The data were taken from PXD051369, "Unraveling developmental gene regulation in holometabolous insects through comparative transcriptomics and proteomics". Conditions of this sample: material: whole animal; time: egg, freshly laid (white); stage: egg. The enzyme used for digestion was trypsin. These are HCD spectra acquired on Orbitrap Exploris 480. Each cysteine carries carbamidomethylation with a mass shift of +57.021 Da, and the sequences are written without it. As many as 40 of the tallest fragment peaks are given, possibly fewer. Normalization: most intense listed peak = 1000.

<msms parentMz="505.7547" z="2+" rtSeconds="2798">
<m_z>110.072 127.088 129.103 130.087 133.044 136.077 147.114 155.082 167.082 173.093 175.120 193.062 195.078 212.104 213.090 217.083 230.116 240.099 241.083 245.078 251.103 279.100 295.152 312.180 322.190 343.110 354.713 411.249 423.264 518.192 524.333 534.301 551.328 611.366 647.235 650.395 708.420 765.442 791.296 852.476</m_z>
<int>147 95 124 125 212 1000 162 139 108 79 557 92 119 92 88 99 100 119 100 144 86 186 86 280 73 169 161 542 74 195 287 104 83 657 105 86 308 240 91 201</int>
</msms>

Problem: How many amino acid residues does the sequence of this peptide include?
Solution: The peptide has 8 residues.

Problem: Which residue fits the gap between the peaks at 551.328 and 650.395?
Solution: Between the peaks lies a gap of 99.067, matching valine (V), for which the residue mass is 99.068.

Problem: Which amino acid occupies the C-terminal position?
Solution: Residue: lysine (K).

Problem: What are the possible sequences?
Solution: EACVQYIK (confident)

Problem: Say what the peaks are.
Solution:
136.077	imm(Y)
133.044	imm(C(cam))
343.110	b3-H2O
147.114	y1
130.087	y1-NH3
129.103	y1-H2O
534.301	y4-NH3
650.395	y5
551.328	y4
173.093	a2
423.264	y3

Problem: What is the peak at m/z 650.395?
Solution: m/z 650.395 corresponds to y5, i.e. the last 5 residues (VQYIK), charge 1+.